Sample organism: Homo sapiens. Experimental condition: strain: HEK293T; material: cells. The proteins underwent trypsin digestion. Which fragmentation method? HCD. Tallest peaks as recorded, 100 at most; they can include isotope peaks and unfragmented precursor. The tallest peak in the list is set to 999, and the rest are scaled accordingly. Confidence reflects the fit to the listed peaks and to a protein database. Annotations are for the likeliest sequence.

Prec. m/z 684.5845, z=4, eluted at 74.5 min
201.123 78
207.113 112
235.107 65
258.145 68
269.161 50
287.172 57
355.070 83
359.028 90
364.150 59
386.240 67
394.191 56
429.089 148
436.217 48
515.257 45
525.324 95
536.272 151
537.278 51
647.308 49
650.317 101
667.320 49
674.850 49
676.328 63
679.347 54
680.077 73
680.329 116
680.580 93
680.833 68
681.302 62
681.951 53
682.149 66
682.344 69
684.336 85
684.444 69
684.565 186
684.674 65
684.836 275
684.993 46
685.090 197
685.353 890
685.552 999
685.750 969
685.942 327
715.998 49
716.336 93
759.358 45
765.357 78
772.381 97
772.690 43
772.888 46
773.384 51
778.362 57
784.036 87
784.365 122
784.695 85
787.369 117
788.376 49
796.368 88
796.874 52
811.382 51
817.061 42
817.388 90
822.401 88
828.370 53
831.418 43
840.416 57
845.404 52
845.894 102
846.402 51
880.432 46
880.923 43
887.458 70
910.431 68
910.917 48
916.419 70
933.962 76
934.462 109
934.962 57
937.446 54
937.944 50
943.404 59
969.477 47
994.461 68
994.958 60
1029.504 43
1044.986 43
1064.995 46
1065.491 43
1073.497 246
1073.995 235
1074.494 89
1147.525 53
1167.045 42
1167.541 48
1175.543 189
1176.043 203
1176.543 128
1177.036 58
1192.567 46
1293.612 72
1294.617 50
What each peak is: int. TV at 201.123; y2-H2O+ at 258.145; b3-H2O+ at 269.161; b3+ at 287.172; b4+ at 386.240; y6++ at 394.191; y8++ at 515.257; y4+ at 536.272; y4+ 13C at 537.278; y10++ at 647.308; y5+ at 650.317; p-H2O++++ at 680.077; p-NH3++++ at 680.329; p-NH3++++ 13C at 680.580; p-NH3++++ 13C2 at 680.833; y18+++ at 715.998; y18+++ 13C at 716.336; b15++ at 772.381; b15++ 13C at 772.888; b15++ 13C2 at 773.384; y20+++ at 784.036; y20+++ 13C at 784.365; y20+++ 13C2 at 784.695; y6+ at 787.369; y6+ 13C at 788.376; y21+++ at 817.061; y21+++ 13C at 817.388; y14++ at 880.432; y7+ at 916.419; y15++ at 937.446; y15++ 13C at 937.944; y16++ at 994.461; y16++ 13C at 994.958; y8+ at 1029.504; y17++ at 1044.986; y18-NH3++ at 1064.995; y18-NH3++ 13C at 1065.491; y18++ at 1073.497; y18++ 13C at 1073.995; y18++ 13C2 at 1074.494; y20++ at 1175.543; y20++ 13C at 1176.043; y20++ 13C2 at 1176.543; y20++ 13C3 at 1177.036; b12+ at 1192.567; y10+ at 1293.612; y10+ 13C at 1294.617
Candidates: {"GKTVGFGTNNSEHITYLEHNPYEK": 0.99}
Modified residues: none | Molecular formula: C121H179N33O40 | Error: +3.7 ppm | Cleavages seen: 15 of 23 | From protein: Cell division cycle 5-like protein (CDC5L, Q99459) | Position in protein: 600-623 | Measured neutral mass: 2734.309 Da